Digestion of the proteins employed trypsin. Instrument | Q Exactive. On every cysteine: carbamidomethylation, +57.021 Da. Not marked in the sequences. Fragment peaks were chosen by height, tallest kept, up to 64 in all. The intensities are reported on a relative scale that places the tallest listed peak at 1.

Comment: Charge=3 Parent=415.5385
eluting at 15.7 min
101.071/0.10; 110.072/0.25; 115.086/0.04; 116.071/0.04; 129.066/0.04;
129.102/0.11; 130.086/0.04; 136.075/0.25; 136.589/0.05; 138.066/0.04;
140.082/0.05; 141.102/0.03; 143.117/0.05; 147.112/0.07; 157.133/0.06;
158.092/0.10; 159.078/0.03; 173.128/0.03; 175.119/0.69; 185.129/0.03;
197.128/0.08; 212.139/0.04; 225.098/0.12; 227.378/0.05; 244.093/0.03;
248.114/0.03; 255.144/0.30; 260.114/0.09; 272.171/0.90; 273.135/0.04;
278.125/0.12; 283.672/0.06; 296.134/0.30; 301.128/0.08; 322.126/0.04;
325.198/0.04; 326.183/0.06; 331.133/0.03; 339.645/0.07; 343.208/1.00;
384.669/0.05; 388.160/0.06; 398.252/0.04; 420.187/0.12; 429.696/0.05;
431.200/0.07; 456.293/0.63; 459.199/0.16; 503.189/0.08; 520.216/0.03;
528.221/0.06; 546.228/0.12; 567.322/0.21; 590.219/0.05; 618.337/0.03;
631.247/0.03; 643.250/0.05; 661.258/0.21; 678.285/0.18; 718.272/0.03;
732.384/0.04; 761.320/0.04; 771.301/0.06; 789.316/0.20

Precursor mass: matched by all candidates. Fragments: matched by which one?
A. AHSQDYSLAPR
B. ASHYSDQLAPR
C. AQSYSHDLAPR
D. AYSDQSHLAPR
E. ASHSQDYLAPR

Option B.

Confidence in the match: 0.99
Labelled peaks:
  101.071 Imm-Q
  110.072 Imm-H
  136.075 Imm-Y
  136.589 y2++
  157.133 internal-LA-CO
  158.092 y1-NH3
  159.078 b2
  175.119 y1
  185.129 internal-LA
  225.098 internal-SH
  244.093 internal-DQ
  255.144 y2-NH3
  272.171 y2
  273.135 internal-HY-CO
  278.125 b3-H2O
  296.134 b3
  301.128 internal-HY
  322.126 b6-H2O++
  325.198 y3-H2O
  326.183 y3-NH3
  331.133 b6++
  343.208 y3
  388.160 internal-SHY
  431.200 a4
  456.293 y4
  459.199 b4
  503.189 internal-HYSD
  528.221 b5-H2O
  546.228 b5
  567.322 y5-NH3
  643.250 b6-H2O
  661.258 b6
  761.320 a7
  771.301 b7-H2O
  789.316 b7